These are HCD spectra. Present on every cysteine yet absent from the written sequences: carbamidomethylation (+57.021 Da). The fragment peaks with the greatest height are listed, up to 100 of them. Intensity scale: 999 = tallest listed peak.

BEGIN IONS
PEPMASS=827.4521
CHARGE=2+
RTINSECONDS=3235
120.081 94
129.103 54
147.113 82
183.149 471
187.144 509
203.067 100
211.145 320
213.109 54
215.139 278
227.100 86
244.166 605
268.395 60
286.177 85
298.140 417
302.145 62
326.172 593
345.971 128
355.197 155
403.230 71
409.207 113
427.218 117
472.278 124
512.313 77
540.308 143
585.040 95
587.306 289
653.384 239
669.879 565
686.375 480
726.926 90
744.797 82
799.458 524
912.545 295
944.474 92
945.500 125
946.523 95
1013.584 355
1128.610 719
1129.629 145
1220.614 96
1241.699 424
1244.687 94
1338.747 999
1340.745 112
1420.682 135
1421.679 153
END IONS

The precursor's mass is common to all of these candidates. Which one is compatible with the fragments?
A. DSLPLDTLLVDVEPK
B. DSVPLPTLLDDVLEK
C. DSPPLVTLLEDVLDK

Option A, DSLPLDTLLVDVEPK. Ion types: b and y; matched: 13 for A, 2 for B and 2 for C.

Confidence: 99%
Peak labels: 147.11 = y1, 244.17 = y2, 472.28 = y4, 587.31 = y5, 686.38 = y6, 799.46 = y7, 912.55 = y8, 1013.58 = y9, 1128.61 = y10, 1241.70 = y11, 1338.75 = y12, 669.88 = y12²⁺, 203.07 = b2, 129.10 = y1-H2O, 355.20 = y3-H2O, 298.14 = b3-H2O, 183.15 = LP-CO internal, 187.14 = TL-CO internal, 211.15 = LP internal, 215.14 = TL internal, 326.17 = PLD internal, 427.22 = PLDT internal, 653.38 = PLDTLL internal